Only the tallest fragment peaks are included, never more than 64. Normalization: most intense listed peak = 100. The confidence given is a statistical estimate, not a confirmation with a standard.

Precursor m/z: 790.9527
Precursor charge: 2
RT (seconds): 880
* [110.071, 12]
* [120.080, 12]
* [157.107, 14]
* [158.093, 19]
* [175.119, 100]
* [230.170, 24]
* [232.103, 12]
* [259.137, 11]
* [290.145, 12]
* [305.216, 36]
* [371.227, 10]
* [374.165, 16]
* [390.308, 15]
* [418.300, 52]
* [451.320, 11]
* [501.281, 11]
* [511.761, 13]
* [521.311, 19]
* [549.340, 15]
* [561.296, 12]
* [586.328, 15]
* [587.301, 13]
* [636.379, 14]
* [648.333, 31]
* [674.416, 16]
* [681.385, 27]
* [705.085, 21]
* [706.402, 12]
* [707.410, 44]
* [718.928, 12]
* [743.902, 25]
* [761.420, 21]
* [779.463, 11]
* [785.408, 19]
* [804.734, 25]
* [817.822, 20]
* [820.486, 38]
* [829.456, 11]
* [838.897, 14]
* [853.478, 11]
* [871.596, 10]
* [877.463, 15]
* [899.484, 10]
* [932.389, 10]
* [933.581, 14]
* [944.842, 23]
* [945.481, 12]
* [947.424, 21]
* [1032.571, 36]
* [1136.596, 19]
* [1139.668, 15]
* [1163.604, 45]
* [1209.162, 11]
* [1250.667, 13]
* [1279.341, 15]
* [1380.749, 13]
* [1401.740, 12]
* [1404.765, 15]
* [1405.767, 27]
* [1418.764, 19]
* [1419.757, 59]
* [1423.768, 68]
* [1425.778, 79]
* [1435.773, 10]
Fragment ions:
y1 +R: 175.119
y2 +D: 290.145
y5 +GLT: 561.296
y6 +S: 648.333
y7 +L: 761.420
y10 +SAL: 1032.571
y11 +M: 1163.604
b1 +(+304.21)-L: 418.300
b2 +M: 549.340
b3 +S: 636.379
b4 +A: 707.410
b5 +L: 820.486
b6 +L: 933.581
y1-H2O: 157.107
y1-NH3: 158.093
y3-NH3: 374.165
a1: 390.308
LLSG internal: 371.227
tag ion: 305.216
Possible identities:
1. (+304.21)-LMSALLSGLTDR [99%]
Modifications: a TMTpro tag on the N-terminus; Calculated monoisotopic mass: 1579.8928 Da; Precursor mass error: -1.2 ppm; Matched intensity: 39%; Bonds covered: 9 of 11; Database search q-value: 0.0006; Source protein: Proteasome adapter and scaffold protein ECM29 (ECPAS, Q5VYK3); Organism: Homo sapiens; Measured neutral mass: 1579.891 Da; Order not shown by the fragments: G8-T10

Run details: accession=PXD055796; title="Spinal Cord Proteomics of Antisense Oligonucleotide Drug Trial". The sample was sourced from Homo sapiens. Experimental condition: run type: fraction series; material: spinal cord tissue; extract: high-pH reversed-phase peptide fraction; fraction: 43. Cleavage enzyme: trypsin. The measurements used Orbitrap Astral as the mass spectrometer and HCD for fragmentation.